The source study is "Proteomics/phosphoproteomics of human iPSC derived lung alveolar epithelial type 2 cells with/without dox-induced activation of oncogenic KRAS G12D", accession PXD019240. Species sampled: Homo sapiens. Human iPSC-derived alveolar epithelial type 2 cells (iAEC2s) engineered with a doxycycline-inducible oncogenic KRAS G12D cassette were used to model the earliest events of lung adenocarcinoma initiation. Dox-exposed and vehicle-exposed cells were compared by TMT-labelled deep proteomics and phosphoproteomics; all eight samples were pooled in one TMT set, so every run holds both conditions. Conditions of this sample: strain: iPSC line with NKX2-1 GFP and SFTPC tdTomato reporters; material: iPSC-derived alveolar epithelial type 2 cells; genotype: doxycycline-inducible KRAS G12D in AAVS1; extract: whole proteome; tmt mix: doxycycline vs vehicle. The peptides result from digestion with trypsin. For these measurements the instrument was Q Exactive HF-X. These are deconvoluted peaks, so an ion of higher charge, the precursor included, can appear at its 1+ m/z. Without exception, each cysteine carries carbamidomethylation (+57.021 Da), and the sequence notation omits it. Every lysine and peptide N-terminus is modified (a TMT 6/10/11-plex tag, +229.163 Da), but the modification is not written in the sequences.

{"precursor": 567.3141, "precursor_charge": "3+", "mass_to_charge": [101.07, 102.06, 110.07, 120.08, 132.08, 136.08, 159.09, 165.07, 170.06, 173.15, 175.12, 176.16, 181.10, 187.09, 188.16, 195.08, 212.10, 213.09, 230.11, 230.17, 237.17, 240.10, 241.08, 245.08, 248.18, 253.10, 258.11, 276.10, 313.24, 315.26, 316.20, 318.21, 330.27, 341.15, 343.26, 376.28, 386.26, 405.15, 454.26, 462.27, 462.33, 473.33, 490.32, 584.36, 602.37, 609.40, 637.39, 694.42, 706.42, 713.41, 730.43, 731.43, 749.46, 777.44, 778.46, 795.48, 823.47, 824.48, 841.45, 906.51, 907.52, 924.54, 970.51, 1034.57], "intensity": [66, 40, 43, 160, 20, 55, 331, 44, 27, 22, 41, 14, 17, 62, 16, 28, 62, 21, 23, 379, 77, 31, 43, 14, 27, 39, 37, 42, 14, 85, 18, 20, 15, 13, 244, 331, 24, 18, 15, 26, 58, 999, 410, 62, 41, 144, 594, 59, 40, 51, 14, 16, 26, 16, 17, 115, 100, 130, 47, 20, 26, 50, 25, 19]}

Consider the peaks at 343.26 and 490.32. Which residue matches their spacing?
The residue matching the gap of 147.06 is phenylalanine (F), residue mass 147.07.

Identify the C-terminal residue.
K = lysine.

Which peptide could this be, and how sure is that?
1) LFFWM[+15.9949]QEPK: very strong

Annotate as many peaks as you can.
473.33 y2
637.39 b3
490.32 b2
230.17 whole tag
376.28 y1
159.09 imm. W
343.26 b1
120.08 imm. F
609.40 a3
795.48 a4
823.47 b4
315.26 a1
237.17 y2 2+
101.07 imm. Q
584.36 y3-H2O
462.33 a2
713.41 y4-NH3
276.10 internal M[+15.9949]Q
602.37 y3
102.06 imm. E
258.11 internal QE
240.10 internal QE-H2O
970.51 b5
230.11 internal QE-CO
906.51 b5-CH4SO
1034.57 b6-CH4SO
405.15 internal M[+15.9949]QE
730.43 y4